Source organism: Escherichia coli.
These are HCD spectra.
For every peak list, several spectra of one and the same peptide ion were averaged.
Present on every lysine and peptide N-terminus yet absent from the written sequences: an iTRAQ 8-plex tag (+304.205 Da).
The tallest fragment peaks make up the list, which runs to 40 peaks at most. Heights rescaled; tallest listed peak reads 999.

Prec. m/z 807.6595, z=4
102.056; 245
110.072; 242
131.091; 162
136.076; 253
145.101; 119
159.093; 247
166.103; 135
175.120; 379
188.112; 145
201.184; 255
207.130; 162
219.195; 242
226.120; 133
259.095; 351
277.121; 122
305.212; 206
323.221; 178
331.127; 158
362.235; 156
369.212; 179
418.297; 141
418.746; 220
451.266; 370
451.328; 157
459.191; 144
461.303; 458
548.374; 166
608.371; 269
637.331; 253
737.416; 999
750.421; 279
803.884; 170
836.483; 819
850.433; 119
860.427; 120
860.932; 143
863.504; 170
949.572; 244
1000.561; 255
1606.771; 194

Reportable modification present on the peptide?
Nope.

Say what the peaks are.
175.120 y1 +R; 451.266 y3 +YI; 637.331 y5 +AD; 750.421 y6 +L; 863.504 y7 +L; 1000.561 y8 +H; 1606.771 y14; 803.884 y14++; 860.427 y15++ +L; 362.235 b1 +G; 461.303 b2 +V; 608.371 b3 +F; 737.416 b4 +E; 836.483 b5 +V; 949.572 b6 +L; 277.121 int FE; 331.127 int TGGD; 102.056 immonium E; 110.072 immonium H; 136.076 immonium Y; 305.212 cleaved tag; 860.932 y15++ isotope

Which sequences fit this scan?
  GVFEVLATGGDSALGGDDFDHLLADYIR, 0.99

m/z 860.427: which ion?
What appears at m/z 860.427 is y15++, namely the last 15 residues (LGGDDFDHLLADYIR), charge 2+.

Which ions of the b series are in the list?
b1, b2, b3, b4, b5 and b6.

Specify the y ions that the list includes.
y1, y3, y5, y6, y7, y8, y14 and y15.